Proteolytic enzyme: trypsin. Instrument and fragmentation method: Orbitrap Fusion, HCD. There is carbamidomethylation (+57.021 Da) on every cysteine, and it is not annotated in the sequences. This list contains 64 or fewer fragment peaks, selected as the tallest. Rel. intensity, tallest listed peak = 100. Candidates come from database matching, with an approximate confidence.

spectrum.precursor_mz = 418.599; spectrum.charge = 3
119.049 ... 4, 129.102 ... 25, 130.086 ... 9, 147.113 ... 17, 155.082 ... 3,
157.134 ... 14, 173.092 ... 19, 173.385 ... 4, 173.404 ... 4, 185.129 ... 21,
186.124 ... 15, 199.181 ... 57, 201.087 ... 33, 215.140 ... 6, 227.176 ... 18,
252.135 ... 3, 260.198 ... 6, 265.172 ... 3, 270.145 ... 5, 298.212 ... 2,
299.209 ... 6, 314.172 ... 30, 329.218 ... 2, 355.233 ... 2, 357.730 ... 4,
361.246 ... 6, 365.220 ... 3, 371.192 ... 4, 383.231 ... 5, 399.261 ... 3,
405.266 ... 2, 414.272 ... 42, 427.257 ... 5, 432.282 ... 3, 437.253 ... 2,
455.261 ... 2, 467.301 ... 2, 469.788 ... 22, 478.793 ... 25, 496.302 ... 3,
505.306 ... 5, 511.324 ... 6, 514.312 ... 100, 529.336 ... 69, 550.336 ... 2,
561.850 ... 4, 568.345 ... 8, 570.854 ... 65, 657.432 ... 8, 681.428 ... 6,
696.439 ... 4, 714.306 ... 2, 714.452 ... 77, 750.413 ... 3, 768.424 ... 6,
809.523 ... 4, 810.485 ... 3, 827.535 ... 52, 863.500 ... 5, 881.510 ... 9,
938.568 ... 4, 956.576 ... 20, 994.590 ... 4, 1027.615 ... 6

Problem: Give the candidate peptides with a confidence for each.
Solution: ILAELGKPATLK
Conf.: confident

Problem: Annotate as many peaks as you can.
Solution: 129.102 y1-H2O; 130.086 y1-NH3; 147.113 y1; 155.082 internal AT-H2O; 157.134 internal LA-CO; 173.092 internal AT; 185.129 internal LA; 186.124 internal GK; 199.181 a2; 201.087 internal AE; 215.140 internal TL; 227.176 b2; 252.135 internal PAT-H2O; 260.198 y2; 265.172 y5 2+; 270.145 internal PAT; 298.212 b3; 299.209 internal LGK; 314.172 internal LAE; 329.218 y6 2+; 357.730 y7 2+; 361.246 y3; 371.192 internal AELG; 383.231 internal PATL; 399.261 a4; 405.266 y8-H2O 2+; 414.272 y8 2+; 427.257 b4; 432.282 y4; 469.788 y9-H2O 2+; 478.793 y9 2+; 505.306 y10-H2O 2+; 511.324 y5-H2O; 514.312 y10 2+; 529.336 y5; 561.850 y11-H2O 2+; 570.854 y11 2+; 657.432 y6; 696.439 y7-H2O; 714.452 y7; 809.523 y8-H2O; 827.535 y8; 938.568 y9-H2O; 956.576 y9; 994.590 b10; 1027.615 y10

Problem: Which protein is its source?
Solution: dTDP-glucose 4,6-dehydratase (rffG1, A0A0D8FY04), residues 257 to 268.